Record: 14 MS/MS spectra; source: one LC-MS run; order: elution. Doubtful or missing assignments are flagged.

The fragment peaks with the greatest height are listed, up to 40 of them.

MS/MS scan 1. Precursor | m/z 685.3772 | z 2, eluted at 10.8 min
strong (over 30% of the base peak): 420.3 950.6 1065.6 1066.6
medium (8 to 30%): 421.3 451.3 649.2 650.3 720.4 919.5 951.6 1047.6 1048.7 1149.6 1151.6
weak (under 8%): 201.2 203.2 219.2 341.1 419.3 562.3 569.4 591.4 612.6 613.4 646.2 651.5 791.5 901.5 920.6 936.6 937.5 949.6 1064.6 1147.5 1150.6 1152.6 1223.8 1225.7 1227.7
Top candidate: [iTRAQ8plex]-N[Deamidated]GNEAQK[iTRAQ8plex] - 0.90; else [iTRAQ8plex]-NGN[Deamidated]EAQK[iTRAQ8plex] - 0.05
The doubt is over which residue is modified.
Fragment annotation for the leading candidate: b1 (420.3); b1 13C (421.3); y1 (451.3); y2-NH3 (562.3); b3 (591.4); y3 (650.3); y3 13C (651.5); b4 (720.4); b5 (791.5); b6-H2O (901.5); b6 (919.5); b6 13C (920.6); y6 (950.6); y6 13C (951.6)

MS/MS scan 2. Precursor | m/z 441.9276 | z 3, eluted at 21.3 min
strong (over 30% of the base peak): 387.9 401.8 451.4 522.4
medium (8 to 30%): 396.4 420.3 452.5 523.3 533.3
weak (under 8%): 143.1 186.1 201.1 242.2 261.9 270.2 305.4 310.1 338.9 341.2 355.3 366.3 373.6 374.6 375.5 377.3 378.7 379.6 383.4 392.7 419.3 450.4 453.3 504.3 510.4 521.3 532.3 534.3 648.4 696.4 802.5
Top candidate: [iTRAQ8plex]-DIDT[Dehydrated]AAK[iTRAQ8plex] - 0.85
Fragment annotation: y4(2+) (338.9); b4(2+) (366.3); y5(2+) (396.4); b5(2+) (401.8); b1 (420.3); y1 (451.4); y1 13C (452.5); y2 (522.4); y2 13C (523.3); b2 (533.3); b2 13C (534.3); b3 (648.4); b5 (802.5)

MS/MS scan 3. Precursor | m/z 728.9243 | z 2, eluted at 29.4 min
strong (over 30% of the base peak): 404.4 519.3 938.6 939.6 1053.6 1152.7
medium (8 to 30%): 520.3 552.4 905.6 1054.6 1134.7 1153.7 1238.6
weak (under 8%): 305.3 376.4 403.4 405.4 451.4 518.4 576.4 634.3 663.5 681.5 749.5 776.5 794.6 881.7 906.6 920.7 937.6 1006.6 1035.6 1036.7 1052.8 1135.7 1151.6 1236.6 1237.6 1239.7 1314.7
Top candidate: [iTRAQ8plex]-VN[Deamidated]GSLETK[iTRAQ8plex] - 0.99
Fragment annotation: a1 (376.4); b1 (404.4); b1 13C (405.4); y1 (451.4); y7-H2O(2+) (518.4); b2 (519.3); b2 13C (520.3); y2 (552.4); b3 (576.4); y3 (681.5); y4 (794.6); y5 (881.7); b6 (905.6); b6 13C (906.6); y6-H2O (920.7); y6 (938.6); y6 13C (939.6); b7 (1006.6); y7-H2O (1035.6); y7 (1053.6); y7 13C (1054.6)

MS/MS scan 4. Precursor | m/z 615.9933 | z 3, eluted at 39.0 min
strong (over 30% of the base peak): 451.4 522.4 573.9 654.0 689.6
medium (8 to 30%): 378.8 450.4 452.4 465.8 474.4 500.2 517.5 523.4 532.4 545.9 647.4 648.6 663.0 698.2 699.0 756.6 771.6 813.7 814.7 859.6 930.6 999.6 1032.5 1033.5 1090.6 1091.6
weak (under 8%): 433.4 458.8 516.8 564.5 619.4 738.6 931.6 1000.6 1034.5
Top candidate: [iTRAQ8plex]-QVDPDAC[Carbamidomethyl]FSAK[iTRAQ8plex] - 0.99
Fragment annotation: y4(2+) (378.8); y1 (451.4); y1 13C (452.4); y5(2+) (458.8); b6(2+) (465.8); y2 (522.4); y2 13C (523.4); b2 (532.4); b7(2+) (545.9); b3 (647.4); b3 13C (648.6); b9-H2O(2+) (654.0); b9(2+) (663.0); b10-H2O(2+) (689.6); y4-H2O (738.6); y4 (756.6); b5 (859.6); b6 (930.6); b6 13C (931.6); b7 (1090.6); b7 13C (1091.6)

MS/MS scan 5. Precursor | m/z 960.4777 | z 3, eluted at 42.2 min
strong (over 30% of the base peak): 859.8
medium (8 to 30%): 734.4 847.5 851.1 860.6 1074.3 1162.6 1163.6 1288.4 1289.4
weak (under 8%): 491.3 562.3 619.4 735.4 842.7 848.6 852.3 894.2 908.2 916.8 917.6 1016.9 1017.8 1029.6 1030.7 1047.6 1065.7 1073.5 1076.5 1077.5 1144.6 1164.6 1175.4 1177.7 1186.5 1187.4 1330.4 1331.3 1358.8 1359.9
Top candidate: [iTRAQ8plex]-GEQDLISN[Deamidated]GQQVLVC[Carbamidomethyl]NQEGSSRR - 0.85
Fragment annotation: b2 (491.3); y5 (562.3); b3 (619.4); b4 (734.4); b4 13C (735.4); b5 (847.5); b5 13C (848.6); y15(2+) (859.8); b14(2+) (894.2); b7-H2O (1029.6); b7 (1047.6); y19(2+) (1073.5); y9-NH3 (1076.5); y9-NH3 13C (1077.5); b8-H2O (1144.6); b8 (1162.6); b8 13C (1163.6)

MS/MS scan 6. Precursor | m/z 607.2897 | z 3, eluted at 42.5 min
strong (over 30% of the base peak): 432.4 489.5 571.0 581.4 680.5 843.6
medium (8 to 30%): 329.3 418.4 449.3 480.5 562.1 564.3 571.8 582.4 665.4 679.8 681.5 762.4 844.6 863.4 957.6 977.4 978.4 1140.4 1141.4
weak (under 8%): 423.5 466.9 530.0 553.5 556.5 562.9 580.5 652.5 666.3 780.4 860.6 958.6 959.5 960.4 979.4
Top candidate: [iTRAQ8plex]-LYVYNT[Dehydrated]DTDNC[Carbamidomethyl]R - 0.50; else [iTRAQ8plex]-LYVYNTD[Dehydrated]TDNC[Carbamidomethyl]R - 0.40
The doubt is over which residue is modified.
Fragment annotation for the leading candidate: b1 (418.4); y7(2+) (432.4); y3 (449.3); y8-H2O(2+) (480.5); y8(2+) (489.5); a2 (553.5); y4 (564.3); y9(2+) (571.0); b2 (581.4); b2 13C (582.4); a3 (652.5); y5 (665.4); y5 13C (666.3); b3 (680.5); b3 13C (681.5); y6-H2O (762.4); y6 (780.4); b4 (843.6); b4 13C (844.6); y7 (863.4); b5 (957.6); b5 13C (958.6); y8-NH3 (960.4); y8 (977.4); y8 13C (978.4); y9 (1140.4)

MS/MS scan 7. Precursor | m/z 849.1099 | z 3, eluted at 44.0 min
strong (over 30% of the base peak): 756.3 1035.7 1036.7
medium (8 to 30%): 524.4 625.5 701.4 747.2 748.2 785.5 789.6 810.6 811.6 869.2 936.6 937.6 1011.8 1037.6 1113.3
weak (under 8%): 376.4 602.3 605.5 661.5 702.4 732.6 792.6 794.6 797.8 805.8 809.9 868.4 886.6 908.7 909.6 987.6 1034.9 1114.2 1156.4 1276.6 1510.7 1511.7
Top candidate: [iTRAQ8plex]-AAVDAGFVPNDM[Dioxidation]QVGQTGK[iTRAQ8plex] - 0.25
Fragment annotation: b1 (376.4); b4 (661.5); b5 (732.6); y11-H2O(2+) (747.2); y11(2+) (756.3); b6 (789.6); y5 (794.6); y12(2+) (805.8); a7 (908.7); b7 (936.6); b7 13C (937.6); b8 (1035.7); b8 13C (1036.7); y11 (1510.7); y11 13C (1511.7)

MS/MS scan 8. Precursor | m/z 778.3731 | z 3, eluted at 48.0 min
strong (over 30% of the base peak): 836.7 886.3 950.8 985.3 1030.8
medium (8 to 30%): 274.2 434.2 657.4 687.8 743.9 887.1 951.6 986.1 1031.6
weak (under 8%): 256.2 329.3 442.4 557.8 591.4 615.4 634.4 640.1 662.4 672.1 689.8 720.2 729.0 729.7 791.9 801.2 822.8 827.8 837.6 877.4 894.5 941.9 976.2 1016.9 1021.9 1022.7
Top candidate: [iTRAQ8plex]-HPHDIID[Dehydrated]DINSGAVEC[Carbamidomethyl]PAS - 0.65; else [iTRAQ8plex]-HPHDIIDD[Dehydrated]INSGAVEC[Carbamidomethyl]PAS - 0.10; else [iTRAQ8plex]-HPHD[Dehydrated]IIDDINSGAVEC[Carbamidomethyl]PAS - 0.10
The doubt is over which residue is modified.
Fragment annotation for the leading candidate: y3-H2O (256.2); y3 (274.2); y4 (434.2); b1 (442.4); b8(2+) (615.4); y6 (662.4); b9(2+) (672.1); b16(3+) (687.8); b10(2+) (729.0); b12(2+) (801.2); b13(2+) (836.7); y9 (877.4); b14(2+) (886.3); b15(2+) (950.8); b16(2+) (1030.8)

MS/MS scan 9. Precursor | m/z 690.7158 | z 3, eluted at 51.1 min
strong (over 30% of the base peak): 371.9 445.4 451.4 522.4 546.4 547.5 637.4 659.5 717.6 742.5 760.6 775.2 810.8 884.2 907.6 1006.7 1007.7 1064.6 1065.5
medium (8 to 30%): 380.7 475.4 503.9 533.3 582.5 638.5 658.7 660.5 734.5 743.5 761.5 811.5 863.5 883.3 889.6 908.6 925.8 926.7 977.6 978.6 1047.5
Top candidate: [iTRAQ8plex]-GLAITFVSD[Dehydrated]ENDAK[iTRAQ8plex] - 0.60; else [iTRAQ8plex]-GLAITFVSDE[Dehydrated]NDAK[iTRAQ8plex] - 0.15; else [iTRAQ8plex]-GLAITFVS[Dehydrated]DENDAK[iTRAQ8plex] - 0.10
The doubt is over which residue is modified.
Fragment annotation for the leading candidate: y1 (451.4); b2 (475.4); b7(2+) (503.9); y2 (522.4); b3 (546.4); y8(2+) (582.5); y3 (637.4); y3 13C (638.5); b4 (659.5); b11(2+) (717.6); y4-NH3 (734.5); b5-H2O (742.5); b5-H2O 13C (743.5); b5 (760.6); b5 13C (761.5); b12(2+) (775.2); b13(2+) (810.8); y5-NH3 (863.5); b6-H2O (889.6); b6 (907.6); b6 13C (908.6); y6 (977.6); b7 (1006.7); b7 13C (1007.7); y7 (1064.6); y7 13C (1065.5)

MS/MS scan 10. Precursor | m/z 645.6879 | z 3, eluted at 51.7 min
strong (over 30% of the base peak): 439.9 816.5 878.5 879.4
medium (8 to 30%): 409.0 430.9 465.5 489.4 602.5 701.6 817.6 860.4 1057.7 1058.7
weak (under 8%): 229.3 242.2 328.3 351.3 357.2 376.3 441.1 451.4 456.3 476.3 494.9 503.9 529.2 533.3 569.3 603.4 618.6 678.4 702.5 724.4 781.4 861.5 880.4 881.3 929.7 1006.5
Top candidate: [iTRAQ8plex]-NDPSLPEPAC[Carbamidomethyl]VK[iTRAQ8plex] - 0.30
Fragment annotation: y5(2+) (439.9); y1 (451.4); b7(2+) (529.2); y2-NH3 (533.3); y10(2+) (701.6); y4 (781.4); y5-H2O (860.4); y5 (878.5); y5 13C (879.4); b7 (1057.7); b7 13C (1058.7)

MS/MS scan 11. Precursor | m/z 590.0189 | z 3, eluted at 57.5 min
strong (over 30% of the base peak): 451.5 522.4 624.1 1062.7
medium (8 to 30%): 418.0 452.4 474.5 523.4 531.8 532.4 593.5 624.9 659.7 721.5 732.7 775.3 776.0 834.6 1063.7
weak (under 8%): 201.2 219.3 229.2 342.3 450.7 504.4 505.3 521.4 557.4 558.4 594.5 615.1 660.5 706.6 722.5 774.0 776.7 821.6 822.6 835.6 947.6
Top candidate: [iTRAQ8plex]-D[Dehydrated]GVYILDLAAK[iTRAQ8plex] - 0.85
Fragment annotation: b5(2+) (418.0); y1 (451.5); y1 13C (452.4); b6(2+) (474.5); y2-H2O (504.4); y2-NH3 (505.3); y2 (522.4); y2 13C (523.4); b7(2+) (531.8); b3 (558.4); y3 (593.5); y3 13C (594.5); b9-H2O(2+) (615.1); b9(2+) (624.1); b10(2+) (659.7); y4 (706.6); b4 (721.5); b4 13C (722.5); y5 (821.6); y5 13C (822.6); b5 (834.6); b5 13C (835.6); b6 (947.6); b7 (1062.7); b7 13C (1063.7)

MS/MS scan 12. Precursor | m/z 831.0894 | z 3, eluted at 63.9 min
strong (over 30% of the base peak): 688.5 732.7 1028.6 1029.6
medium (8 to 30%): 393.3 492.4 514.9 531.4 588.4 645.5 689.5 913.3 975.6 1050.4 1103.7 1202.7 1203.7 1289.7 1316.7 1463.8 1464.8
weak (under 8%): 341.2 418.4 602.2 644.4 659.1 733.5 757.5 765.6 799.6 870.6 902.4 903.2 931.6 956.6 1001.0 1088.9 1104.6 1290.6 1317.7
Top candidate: [iTRAQ8plex]-LLYDM[Oxidation]FVNFPDQPVVW[Dioxidation]R - 0.85
Fragment annotation: y2 (393.3); b1 (418.4); y3 (492.4); y8(2+) (514.9); b2 (531.4); y9(2+) (588.4); y10(2+) (645.5); b8(2+) (659.1); y5 (688.5); y5 13C (689.5); b9(2+) (732.7); y6-NH3 (799.6); b12(2+) (902.4); y7 (931.6); b5 (956.6); y8 (1028.6); y8 13C (1029.6); b15(2+) (1050.4); b6 (1103.7); b6 13C (1104.6); b7 (1202.7); b7 13C (1203.7); y10 (1289.7); y10 13C (1290.6); b8 (1316.7); b8 13C (1317.7); b9 (1463.8); b9 13C (1464.8)

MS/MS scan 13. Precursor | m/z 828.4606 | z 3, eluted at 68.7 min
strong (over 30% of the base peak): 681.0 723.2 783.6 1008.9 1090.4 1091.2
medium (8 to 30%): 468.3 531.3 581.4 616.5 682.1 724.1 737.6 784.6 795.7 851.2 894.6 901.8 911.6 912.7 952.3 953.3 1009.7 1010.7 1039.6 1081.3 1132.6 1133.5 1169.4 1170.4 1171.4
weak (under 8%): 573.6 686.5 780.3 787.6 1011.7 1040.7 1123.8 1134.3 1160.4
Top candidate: no reliable match

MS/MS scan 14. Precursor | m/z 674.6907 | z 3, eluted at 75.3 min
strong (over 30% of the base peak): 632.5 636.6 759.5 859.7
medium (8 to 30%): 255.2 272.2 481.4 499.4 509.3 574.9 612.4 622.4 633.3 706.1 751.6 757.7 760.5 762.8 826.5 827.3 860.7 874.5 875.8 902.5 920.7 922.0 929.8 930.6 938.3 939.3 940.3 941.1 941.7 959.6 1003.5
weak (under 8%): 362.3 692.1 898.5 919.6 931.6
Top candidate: unknown

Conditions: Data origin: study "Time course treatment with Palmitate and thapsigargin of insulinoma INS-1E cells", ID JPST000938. Sample origin: Rattus rattus. Sample conditions: material: INS-1E insulinoma cells; strain: INS-1E. Proteins were cut into peptides with trypsin. Tandem mass spectra were obtained on LTQ Orbitrap Velos by means of CID fragmentation. Fragments were measured at unit resolution, so match them within 0.5 m/z.